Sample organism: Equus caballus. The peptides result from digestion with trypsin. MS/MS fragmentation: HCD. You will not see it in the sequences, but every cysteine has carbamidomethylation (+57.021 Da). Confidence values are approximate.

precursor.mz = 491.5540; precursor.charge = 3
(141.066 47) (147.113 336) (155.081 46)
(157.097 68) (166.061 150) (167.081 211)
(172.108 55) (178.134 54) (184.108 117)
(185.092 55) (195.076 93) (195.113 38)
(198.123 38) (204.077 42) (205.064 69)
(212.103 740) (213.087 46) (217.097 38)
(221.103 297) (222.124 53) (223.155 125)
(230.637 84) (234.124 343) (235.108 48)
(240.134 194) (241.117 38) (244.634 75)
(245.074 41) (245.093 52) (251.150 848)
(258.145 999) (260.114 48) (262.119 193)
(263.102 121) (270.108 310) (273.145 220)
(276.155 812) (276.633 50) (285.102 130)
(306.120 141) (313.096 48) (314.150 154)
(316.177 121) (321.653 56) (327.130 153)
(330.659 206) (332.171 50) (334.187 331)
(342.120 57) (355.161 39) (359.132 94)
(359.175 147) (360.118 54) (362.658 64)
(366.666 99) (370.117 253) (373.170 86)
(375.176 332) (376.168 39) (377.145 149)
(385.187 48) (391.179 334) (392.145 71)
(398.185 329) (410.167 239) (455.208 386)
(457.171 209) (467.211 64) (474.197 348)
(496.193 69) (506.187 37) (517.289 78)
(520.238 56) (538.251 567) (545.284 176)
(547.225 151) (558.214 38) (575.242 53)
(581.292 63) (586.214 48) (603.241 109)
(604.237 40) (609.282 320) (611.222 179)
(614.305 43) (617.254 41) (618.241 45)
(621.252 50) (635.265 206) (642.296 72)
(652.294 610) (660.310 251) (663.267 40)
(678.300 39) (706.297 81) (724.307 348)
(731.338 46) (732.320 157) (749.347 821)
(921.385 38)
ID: LHM[+15.9949]GPGDPNFDEK
Confidence: 99%
Modifications: oxidation on M3
Formula: C63H93N17O22S
Theoretical neutral mass: 1471.6402 Da
Precursor mass error: -0.0 ppm
Observed mass: 1471.640 Da
Termini: one end was not made by the enzyme
Residues whose order the peaks leave open: L1-H2
Peak labels:
147.113,y1
276.155,y2
391.179,y3
538.251,y4
652.294,y5
749.347,y6
375.176,y6²⁺
251.150,b2
398.185,b3
455.208,b4
276.633,b5²⁺
609.282,b6
724.307,b7
362.658,b7²⁺
258.145,y2-H2O
373.170,y3-H2O
520.238,y4-H2O
635.265,y5-NH3
731.338,y6-H2O
732.320,y6-NH3
366.666,y6-NH3²⁺
603.241,y11-NH3²⁺
334.187,b3-CH4SO
545.284,b6-CH4SO
660.310,b7-CH4SO
706.297,b7-H2O
223.155,a2
155.081,internal GP
184.108,internal PN-CO
185.092,internal DP-CO
205.064,internal M[+15.9949]G
212.103,internal PN
213.087,internal DP
234.124,internal NF-CO
235.108,internal FD-CO
262.119,internal NF
263.102,internal FD
270.108,internal PGD
285.102,internal HM[+15.9949]
327.130,internal DPN
342.120,internal HM[+15.9949]G
377.145,internal NFD
392.145,internal FDE
474.197,internal DPNF
506.187,internal NFDE